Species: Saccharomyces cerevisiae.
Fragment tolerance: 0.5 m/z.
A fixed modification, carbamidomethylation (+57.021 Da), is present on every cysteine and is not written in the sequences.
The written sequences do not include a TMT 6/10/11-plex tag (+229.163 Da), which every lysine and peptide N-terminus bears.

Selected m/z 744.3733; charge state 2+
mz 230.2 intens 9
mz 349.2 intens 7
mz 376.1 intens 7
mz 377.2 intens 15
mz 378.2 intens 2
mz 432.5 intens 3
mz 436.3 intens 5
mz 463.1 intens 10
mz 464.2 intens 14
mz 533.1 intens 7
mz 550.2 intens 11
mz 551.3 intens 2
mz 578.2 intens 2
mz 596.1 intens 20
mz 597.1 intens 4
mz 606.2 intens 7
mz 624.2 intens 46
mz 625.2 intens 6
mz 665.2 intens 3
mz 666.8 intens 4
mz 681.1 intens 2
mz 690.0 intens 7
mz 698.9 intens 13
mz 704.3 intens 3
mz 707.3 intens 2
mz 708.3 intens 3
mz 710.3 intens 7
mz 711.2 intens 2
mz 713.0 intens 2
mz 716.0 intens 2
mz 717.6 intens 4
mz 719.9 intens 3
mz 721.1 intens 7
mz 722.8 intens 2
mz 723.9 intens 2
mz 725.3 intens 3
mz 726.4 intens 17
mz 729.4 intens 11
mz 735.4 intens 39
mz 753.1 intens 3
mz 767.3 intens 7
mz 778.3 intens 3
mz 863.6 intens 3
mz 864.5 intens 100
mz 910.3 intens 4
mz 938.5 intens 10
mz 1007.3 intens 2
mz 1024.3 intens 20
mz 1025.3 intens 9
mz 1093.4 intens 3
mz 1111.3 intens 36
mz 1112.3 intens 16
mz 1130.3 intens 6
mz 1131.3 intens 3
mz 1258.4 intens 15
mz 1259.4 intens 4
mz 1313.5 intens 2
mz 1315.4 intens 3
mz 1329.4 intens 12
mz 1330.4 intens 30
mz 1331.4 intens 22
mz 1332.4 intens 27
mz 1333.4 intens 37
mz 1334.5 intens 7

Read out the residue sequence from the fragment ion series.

Taking the precursor at m/z 744.3733 with its charge of 2+, we get a neutral mass of 1486.732 Da.

y ladder as read from the C-terminus, with water plus a proton (19.018) as the base:
y1 376.1: +357.1 = K(+229.16)
y2 463.1: +87.0 = S
y3 550.2: +87.1 = S
y4 710.3: +160.1 = C(+57.02)
y5 767.3: +57.0 = G
y6 864.5: +97.2 = P
y7 1024.3: +159.8 = C(+57.02)
y8 1111.3: +87.0 = S
Remainder from the last y ion to MH+: 376.4 = F with the terminal +229.16

b ladder from the N-terminus, baseline proton = 1.007:
b1 377.2: +376.2 = F with the terminal +229.16
b2 464.2: +87.0 = S
b3 624.2: +160.0 = C(+57.02)
b4 721.1: +96.9 = P
b5 778.3: +57.2 = G
b6 938.5: +160.2 = C(+57.02)
Last b -> MH+ - H2O (whole peptide): 531.2 = an unresolved gap

The peptide matched here is FSCPGCSSK; its mass is calculated as 1486.731 Da.

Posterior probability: 99%
Marked peaks: 349.2 is a1 | 376.1 is y1 | 377.2 is b1 | 378.2 is b1+i | 463.1 is y2 | 464.2 is b2 | 550.2 is y3 | 551.3 is y3+i | 596.1 is a3 | 606.2 is b3-18 | 624.2 is b3 | 625.2 is b3+i | 710.3 is y4 | 711.2 is y4+i | 721.1 is b4 | 735.4 is precursor-18^2 | 767.3 is y5 | 778.3 is b5 | 864.5 is y6 | 910.3 is a6 | 938.5 is b6 | 1024.3 is y7 | 1093.4 is y8-18 | 1111.3 is y8